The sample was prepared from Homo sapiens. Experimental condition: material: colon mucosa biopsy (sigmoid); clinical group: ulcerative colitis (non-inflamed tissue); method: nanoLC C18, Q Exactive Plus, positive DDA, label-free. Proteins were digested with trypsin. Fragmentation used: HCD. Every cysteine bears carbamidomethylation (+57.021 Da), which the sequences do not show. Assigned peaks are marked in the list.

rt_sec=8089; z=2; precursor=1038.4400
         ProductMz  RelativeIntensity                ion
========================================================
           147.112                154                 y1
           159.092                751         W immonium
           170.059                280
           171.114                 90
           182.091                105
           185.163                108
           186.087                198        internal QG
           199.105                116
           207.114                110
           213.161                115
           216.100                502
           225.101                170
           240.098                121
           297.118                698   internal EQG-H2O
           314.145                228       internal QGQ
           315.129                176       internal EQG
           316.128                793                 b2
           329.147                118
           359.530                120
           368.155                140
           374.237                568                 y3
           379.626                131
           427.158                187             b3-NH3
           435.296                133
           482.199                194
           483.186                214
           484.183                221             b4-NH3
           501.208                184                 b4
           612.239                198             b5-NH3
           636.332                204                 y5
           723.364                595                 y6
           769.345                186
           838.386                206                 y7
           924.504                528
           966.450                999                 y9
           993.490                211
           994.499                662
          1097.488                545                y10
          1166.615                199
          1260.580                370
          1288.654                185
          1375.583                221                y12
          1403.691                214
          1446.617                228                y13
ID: WEQGQADYMGADSFDNIK as its M+1 isotope
Estimated confidence: 90%
PTMs: none; Chemical formula: C90H127N23O32S; Theoretical neutral mass: 2073.8738 Da; Matched intensity: 58%; Backbone bonds with an ion: 11 of 17; Protein match: Glycogenin-1 (GYG1, P46976); Location: 325-342; Measured neutral mass: 2074.865 Da (M+1 peak)